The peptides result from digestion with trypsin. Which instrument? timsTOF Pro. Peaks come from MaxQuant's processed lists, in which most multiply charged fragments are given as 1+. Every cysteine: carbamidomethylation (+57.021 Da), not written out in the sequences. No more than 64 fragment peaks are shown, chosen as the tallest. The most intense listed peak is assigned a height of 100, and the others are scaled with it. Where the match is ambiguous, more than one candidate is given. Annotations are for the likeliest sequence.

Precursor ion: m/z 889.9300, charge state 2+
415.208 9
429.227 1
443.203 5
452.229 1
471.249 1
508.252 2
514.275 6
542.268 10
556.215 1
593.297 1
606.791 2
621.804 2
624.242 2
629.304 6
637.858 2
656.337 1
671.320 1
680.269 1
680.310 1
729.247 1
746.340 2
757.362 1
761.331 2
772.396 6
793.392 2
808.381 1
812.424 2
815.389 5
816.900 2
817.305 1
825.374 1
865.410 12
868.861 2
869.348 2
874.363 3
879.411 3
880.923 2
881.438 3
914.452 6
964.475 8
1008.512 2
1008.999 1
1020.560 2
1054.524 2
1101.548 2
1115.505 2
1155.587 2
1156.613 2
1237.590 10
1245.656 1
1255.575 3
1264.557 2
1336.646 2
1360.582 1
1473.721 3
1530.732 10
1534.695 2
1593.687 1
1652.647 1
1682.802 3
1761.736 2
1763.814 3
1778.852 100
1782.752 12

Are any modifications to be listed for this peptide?
None to report.

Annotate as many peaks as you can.
593.297 [y5], 808.381 [y7], 865.410 [y8], 964.475 [y9], 1237.590 [y11], 1336.646 [y12], 1473.721 [y13], 1530.732 [y14], 443.203 [b4], 542.268 [b5], 629.304 [b6], 815.389 [b7], 914.452 [b8], 757.362 [y14-NH3++], 1255.575 [b12-H2O], 415.208 [a4], 514.275 [a5], 880.923 [prec-H2O++], 1778.852 [prec]

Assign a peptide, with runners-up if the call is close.
FTGHVSWVGNTSMEVK
Reliability: almost certain, 99%